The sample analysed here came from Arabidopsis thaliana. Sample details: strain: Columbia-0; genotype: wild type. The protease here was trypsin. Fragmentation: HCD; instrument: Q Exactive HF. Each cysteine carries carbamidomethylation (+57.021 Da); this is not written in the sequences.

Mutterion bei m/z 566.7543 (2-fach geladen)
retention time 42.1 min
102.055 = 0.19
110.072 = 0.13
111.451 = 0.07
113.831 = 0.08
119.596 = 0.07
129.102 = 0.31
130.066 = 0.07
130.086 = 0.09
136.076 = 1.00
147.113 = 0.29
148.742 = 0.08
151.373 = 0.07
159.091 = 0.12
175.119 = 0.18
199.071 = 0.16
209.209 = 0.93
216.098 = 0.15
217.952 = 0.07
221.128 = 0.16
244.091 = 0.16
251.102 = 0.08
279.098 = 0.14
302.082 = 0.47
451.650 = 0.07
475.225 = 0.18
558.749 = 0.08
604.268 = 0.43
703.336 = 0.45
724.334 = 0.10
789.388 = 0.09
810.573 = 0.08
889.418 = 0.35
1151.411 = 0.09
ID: NEWVENADR
Est. probability: 99%
Modifications: none
Chemical formula: C47H69N15O18
Theoretical neutral mass: 1131.4945 Da
Share of listed intensity explained: 32%
Bonds covered: 5 of 8
Residues whose order the peaks leave open: N1-E2, N6-D8
Assignments:
m/z 175.119: y1+ +R
m/z 475.225: y4+ +NAD
m/z 604.268: y5+ +E
m/z 703.336: y6+ +V
m/z 889.418: y7+ +W
m/z 244.091: b2+ +NE
m/z 216.098: a2+
m/z 102.055: imm E
m/z 159.091: imm W